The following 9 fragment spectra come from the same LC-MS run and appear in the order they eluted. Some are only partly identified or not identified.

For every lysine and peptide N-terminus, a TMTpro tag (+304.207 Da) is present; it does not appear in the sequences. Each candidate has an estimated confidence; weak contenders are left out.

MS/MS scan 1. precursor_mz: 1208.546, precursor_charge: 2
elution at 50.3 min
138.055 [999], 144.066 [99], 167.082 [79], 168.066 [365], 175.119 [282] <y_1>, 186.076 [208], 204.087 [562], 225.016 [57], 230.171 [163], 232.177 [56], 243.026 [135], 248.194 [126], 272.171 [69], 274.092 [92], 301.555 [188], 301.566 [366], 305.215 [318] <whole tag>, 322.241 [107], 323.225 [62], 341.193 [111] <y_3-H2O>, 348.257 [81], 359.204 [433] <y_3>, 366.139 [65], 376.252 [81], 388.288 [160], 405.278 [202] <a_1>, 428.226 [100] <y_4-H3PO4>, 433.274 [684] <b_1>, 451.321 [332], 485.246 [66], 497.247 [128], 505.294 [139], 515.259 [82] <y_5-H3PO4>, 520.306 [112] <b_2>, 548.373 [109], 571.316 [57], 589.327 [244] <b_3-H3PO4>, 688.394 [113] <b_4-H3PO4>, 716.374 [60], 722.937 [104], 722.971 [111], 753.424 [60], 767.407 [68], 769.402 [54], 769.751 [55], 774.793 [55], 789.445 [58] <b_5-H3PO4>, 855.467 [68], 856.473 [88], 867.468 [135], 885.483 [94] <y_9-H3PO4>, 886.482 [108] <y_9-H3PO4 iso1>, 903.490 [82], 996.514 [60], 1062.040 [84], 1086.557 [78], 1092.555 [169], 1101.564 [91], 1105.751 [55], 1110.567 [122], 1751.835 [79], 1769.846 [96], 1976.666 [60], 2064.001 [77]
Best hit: QSS[Phospho]VTSQSQDVASLSS[Phospho]PSR picked at isotope +1 - 60%; QSSVT[Phospho]SQSQDVASLSS[Phospho]PSR picked at isotope +1 - 15%; QSSVTS[Phospho]QSQDVASLSS[Phospho]PSR picked at isotope +1 - 10%
The site of the modification is ambiguous.

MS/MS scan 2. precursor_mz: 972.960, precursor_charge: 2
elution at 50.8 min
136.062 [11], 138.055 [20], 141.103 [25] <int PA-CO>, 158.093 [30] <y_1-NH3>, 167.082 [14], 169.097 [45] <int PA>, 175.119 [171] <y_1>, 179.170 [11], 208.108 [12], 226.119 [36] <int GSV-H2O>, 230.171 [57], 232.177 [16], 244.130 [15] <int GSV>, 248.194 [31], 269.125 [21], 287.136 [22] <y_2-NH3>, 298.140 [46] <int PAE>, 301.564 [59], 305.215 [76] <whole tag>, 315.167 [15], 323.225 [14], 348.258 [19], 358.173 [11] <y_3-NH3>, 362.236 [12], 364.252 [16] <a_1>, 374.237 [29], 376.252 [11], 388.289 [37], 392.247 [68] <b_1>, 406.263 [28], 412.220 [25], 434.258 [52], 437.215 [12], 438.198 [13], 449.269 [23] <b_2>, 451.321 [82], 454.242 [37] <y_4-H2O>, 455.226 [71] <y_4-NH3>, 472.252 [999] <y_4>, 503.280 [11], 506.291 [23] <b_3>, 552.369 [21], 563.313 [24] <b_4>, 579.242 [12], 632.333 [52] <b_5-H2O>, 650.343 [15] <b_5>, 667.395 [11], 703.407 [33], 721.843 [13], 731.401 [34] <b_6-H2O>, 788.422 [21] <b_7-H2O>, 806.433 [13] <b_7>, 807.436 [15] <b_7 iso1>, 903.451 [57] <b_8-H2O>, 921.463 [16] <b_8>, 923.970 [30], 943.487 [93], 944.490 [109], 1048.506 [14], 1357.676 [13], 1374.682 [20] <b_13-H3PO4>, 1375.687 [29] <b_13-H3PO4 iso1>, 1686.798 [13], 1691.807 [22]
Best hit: SGGGSVGN[Deamidated]GS[Phospho]VLDPAER picked at isotope +1 - 90%

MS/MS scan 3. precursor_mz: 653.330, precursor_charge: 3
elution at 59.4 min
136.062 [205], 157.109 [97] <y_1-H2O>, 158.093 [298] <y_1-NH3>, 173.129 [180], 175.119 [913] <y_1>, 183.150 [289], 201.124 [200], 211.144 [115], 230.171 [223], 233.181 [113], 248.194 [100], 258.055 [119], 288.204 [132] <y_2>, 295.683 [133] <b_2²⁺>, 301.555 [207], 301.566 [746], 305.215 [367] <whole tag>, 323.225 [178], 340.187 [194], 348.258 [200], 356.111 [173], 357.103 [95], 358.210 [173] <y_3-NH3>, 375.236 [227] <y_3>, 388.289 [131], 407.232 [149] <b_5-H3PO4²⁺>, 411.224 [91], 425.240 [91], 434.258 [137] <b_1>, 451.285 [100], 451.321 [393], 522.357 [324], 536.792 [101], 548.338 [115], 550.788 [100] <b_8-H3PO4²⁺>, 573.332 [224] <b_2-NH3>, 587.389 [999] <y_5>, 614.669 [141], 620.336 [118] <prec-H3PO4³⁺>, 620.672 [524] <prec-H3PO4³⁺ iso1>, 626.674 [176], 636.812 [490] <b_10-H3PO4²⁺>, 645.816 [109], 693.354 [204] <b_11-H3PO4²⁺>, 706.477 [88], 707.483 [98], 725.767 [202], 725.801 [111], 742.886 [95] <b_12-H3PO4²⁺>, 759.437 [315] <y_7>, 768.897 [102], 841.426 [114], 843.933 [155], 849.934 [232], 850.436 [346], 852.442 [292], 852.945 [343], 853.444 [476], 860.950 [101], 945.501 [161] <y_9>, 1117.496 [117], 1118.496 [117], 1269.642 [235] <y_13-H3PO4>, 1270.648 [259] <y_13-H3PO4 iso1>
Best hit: ERPGS[Phospho]TGEGDLVSLR picked at isotope +1 - 90%; ERPGST[Phospho]GEGDLVSLR picked at isotope +1 - 5%
The site of the modification is ambiguous.

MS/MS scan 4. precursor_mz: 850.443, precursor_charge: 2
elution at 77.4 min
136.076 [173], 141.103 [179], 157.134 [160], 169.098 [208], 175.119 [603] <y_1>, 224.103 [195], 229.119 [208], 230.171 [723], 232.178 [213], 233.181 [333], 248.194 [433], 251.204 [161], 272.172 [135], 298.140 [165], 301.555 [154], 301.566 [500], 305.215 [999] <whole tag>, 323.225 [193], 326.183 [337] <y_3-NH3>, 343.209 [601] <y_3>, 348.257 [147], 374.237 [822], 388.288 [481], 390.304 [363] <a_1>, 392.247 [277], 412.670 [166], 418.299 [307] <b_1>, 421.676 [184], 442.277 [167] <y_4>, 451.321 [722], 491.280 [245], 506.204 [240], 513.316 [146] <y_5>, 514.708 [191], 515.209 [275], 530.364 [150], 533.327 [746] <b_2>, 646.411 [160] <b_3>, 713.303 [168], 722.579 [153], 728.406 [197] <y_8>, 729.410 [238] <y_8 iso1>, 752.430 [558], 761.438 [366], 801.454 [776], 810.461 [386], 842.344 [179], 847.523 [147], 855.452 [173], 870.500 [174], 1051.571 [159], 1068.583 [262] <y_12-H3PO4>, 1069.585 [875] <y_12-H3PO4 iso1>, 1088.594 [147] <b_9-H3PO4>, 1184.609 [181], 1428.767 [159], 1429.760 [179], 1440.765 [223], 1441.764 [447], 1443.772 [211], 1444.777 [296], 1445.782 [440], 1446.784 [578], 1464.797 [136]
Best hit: LDLT[Phospho]GSGGTAVPAR picked at isotope +1 - 60%; LDLTGS[Phospho]GGTAVPAR picked at isotope +1 - 35%
The site of the modification is ambiguous.

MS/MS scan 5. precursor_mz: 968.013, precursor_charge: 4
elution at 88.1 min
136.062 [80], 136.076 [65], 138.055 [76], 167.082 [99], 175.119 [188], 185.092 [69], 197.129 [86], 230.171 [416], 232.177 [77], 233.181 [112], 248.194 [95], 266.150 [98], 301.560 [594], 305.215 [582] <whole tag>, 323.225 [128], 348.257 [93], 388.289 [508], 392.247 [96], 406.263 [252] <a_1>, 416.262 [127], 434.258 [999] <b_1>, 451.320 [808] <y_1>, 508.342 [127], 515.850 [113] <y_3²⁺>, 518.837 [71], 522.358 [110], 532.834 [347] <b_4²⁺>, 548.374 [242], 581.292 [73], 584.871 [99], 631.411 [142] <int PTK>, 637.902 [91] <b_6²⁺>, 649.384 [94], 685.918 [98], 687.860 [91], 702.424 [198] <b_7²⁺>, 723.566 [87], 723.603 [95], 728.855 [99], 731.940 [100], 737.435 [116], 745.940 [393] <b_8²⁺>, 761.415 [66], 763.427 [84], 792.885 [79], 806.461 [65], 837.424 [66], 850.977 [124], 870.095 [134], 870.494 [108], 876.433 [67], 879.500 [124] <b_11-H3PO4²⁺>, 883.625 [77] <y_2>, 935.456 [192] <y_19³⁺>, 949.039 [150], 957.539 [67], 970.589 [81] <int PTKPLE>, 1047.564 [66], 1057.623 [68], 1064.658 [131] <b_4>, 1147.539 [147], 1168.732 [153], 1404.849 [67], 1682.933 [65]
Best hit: EPTKPLESPTS[Phospho]PVS[Phospho]NETTSSFKK picked at isotope +1 - 20%; EPTKPLESPTS[Phospho]PVSNET[Phospho]TSSFKK picked at isotope +1 - 15%; EPTKPLESPTS[Phospho]PVSNETTS[Phospho]SFKK picked at isotope +1 - 10%; EPTKPLESPTS[Phospho]PVSNETTSS[Phospho]FKK picked at isotope +1 - 10%
The site of the modification is ambiguous.

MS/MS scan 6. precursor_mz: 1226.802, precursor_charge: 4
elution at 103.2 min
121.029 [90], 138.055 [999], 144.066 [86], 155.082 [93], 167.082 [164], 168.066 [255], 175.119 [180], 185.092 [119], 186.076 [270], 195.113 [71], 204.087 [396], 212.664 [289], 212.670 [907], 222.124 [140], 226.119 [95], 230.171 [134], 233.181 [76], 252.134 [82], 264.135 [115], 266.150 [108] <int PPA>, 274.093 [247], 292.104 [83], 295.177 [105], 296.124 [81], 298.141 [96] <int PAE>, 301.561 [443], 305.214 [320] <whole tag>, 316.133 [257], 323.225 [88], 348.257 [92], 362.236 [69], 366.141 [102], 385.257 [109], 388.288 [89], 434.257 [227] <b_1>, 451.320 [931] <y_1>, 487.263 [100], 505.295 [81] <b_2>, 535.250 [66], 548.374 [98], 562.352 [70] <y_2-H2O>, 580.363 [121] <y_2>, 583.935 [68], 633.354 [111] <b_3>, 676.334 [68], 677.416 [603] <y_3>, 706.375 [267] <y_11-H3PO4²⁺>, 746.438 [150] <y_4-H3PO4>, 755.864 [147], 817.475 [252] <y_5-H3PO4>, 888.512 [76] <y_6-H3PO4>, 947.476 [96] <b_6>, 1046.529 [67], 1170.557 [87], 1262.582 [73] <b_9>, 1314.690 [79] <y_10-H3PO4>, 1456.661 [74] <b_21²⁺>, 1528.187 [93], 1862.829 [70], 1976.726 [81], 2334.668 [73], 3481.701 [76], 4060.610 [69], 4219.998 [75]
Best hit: EAQGQEGEEAEEGEEKEEEEGAAATS[Phospho]PPAEEAAS[Phospho]PEK picked at isotope +2 - 80%; EAQGQEGEEAEEGEEKEEEEGAAAT[Phospho]SPPAEEAAS[Phospho]PEK picked at isotope +2 - 10%
The site of the modification is ambiguous.

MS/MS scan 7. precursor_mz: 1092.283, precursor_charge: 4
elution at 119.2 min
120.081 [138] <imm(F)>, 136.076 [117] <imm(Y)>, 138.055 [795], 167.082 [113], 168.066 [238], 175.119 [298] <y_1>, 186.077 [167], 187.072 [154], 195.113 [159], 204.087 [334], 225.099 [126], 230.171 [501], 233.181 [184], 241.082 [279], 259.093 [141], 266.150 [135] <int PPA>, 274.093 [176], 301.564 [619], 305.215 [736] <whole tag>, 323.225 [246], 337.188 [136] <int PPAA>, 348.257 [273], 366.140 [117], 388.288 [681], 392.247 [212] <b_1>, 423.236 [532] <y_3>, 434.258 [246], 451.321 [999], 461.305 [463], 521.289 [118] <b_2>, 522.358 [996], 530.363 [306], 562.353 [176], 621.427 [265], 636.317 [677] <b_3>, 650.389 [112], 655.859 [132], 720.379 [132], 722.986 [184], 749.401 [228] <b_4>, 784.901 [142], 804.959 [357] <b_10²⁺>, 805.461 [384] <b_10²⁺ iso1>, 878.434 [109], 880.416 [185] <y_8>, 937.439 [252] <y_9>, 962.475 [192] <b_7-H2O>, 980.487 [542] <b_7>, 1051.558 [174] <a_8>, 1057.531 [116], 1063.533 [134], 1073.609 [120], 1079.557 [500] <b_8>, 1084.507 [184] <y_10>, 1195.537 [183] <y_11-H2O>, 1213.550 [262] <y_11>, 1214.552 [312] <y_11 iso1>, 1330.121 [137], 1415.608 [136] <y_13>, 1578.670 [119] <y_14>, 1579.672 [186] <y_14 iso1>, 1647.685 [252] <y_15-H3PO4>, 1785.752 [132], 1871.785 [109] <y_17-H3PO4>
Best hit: SEDLSSGVPKPPAASILHSHS[Phospho]YSDEFGPSGTDFTR picked at isotope +2 - 75%; SEDLSSGVPKPPAASILHS[Phospho]HSYSDEFGPSGTDFTR picked at isotope +2 - 15%; SEDLSSGVPKPPAAS[Phospho]ILHSHSYSDEFGPSGTDFTR picked at isotope +2 - 5%
The site of the modification is ambiguous.

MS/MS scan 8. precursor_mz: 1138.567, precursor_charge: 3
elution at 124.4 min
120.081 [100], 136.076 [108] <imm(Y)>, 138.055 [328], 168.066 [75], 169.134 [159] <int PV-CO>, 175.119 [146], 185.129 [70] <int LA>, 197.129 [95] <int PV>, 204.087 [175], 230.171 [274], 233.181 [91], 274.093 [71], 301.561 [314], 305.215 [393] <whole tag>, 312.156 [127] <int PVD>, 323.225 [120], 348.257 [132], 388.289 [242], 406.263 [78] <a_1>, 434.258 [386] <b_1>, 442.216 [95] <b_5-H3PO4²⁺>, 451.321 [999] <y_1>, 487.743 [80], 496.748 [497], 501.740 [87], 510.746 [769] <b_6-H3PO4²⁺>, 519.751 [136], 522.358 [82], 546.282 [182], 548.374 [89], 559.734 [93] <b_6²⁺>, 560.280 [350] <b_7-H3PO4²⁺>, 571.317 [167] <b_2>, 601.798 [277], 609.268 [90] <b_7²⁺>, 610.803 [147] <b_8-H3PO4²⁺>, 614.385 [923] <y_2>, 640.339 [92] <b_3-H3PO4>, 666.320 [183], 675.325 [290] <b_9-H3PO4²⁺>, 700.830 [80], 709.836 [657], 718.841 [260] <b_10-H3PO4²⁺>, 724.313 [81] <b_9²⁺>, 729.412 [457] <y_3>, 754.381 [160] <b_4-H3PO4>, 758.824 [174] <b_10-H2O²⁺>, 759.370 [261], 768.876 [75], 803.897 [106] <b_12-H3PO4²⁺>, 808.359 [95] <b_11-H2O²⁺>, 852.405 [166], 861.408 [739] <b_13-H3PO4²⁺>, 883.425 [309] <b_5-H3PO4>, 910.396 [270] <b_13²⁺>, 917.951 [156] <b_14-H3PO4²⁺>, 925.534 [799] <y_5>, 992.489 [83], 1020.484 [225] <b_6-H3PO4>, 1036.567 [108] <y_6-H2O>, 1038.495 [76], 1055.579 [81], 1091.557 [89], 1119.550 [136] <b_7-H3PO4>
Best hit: EHS[Phospho]NEHVTESVADLLALEEPVDYK picked at isotope +1 - 99%

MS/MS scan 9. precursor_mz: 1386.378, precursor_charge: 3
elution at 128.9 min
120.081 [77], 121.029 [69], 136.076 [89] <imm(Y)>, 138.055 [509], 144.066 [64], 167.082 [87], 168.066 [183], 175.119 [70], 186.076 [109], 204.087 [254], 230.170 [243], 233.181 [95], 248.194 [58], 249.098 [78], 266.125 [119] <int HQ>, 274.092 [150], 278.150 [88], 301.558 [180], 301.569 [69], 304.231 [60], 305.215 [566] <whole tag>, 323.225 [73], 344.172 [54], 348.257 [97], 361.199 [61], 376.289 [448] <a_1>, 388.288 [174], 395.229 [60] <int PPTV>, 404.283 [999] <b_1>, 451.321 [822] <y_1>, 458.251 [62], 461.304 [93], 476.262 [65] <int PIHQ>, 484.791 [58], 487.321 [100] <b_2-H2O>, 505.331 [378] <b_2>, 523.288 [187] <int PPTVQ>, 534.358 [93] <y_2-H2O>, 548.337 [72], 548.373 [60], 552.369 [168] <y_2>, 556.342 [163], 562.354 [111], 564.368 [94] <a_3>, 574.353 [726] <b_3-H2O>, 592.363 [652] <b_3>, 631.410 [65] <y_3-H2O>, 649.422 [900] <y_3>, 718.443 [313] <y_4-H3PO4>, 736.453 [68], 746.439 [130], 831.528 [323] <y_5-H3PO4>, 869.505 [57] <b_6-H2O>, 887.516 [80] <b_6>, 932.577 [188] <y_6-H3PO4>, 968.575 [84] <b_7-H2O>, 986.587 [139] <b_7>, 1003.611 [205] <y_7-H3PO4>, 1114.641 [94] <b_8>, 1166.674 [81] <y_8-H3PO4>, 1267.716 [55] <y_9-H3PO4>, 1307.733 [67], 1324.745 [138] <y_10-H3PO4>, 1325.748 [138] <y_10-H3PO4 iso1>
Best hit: VTSPPTVQSTISSS[Phospho]PIHQLSSTIGTYATLS[Phospho]PTK picked at isotope +2 - 20%; VTSPPTVQS[Phospho]TISSSPIHQLSSTIGTYATLS[Phospho]PTK picked at isotope +2 - 20%; VTSPPTVQST[Phospho]ISSSPIHQLSSTIGTYATLS[Phospho]PTK picked at isotope +2 - 10%; VTSPPTVQSTISSSPIHQLS[Phospho]STIGTYATLS[Phospho]PTK picked at isotope +2 - 10%
The site of the modification is ambiguous.

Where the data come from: Organism of origin: Mus musculus. Sample details: material: brain. The enzyme used for digestion was trypsin. These are HCD spectra acquired on Q Exactive HF.